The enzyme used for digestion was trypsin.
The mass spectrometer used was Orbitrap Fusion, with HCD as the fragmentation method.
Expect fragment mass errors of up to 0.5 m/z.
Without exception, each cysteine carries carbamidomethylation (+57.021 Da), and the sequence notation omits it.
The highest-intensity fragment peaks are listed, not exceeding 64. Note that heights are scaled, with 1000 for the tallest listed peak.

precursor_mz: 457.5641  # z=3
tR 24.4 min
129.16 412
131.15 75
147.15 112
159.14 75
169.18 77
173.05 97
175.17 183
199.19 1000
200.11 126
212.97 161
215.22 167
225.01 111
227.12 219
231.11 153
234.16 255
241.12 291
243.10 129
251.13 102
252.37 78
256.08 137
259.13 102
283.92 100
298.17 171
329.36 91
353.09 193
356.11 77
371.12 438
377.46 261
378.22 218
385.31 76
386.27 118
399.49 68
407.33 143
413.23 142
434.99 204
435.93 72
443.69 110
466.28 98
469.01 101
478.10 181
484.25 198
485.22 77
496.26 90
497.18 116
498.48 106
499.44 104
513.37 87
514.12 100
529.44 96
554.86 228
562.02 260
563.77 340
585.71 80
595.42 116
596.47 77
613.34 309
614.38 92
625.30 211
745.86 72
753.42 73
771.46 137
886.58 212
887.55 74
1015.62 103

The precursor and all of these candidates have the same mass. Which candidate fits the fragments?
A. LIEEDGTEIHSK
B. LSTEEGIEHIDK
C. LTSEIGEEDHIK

A - LIEEDGTEIHSK. In terms of matched b and y ions, the counts are 13 for A, 6 for B and 4 for C.

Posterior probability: 99%
Assignments: 129.16 is y1-H2O | 147.15 is y1 | 199.19 is a2 | 227.12 is b2 | 234.16 is y2 | 329.36 is b6++ | 356.11 is b3 | 371.12 is y3 | 386.27 is y7++ | 443.69 is y8++ | 466.28 is y4-H2O | 484.25 is y4 | 563.77 is y10-H2O++ | 613.34 is y5 | 614.38 is y5 isotope | 753.42 is y7-H2O | 771.46 is y7